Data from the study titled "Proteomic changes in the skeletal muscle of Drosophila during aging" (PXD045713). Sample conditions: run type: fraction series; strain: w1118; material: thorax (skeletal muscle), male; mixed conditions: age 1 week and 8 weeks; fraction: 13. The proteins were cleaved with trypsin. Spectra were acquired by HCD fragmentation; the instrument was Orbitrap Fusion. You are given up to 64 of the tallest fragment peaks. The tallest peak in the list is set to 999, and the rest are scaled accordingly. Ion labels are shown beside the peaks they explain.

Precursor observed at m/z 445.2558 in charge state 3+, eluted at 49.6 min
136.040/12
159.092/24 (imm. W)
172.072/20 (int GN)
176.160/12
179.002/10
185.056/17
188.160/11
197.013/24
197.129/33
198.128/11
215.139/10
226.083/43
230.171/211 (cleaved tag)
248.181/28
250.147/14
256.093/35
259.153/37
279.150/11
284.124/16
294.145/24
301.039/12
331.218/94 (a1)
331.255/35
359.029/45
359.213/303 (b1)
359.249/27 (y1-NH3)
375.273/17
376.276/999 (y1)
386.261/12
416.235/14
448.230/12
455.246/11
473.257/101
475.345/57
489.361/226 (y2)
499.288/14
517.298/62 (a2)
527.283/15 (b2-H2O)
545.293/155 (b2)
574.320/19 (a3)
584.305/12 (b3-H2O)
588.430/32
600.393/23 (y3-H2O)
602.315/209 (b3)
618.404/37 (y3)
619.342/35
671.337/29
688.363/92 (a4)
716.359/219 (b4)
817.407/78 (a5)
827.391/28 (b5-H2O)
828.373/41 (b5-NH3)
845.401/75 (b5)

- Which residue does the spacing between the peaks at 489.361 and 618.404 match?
  The residue matching the gap of 129.043 is glutamate (E), residue mass 129.043.

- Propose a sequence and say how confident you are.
  (+229.16)-EWGNEIK(+229.16)
How sure: firm, 99%

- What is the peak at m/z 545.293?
  The identity of the m/z 545.293 peak is b2: the first 2 residues (EW), charge 1+.

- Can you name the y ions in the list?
  y1, y2 and y3.

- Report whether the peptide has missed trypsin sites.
  No missed cleavages.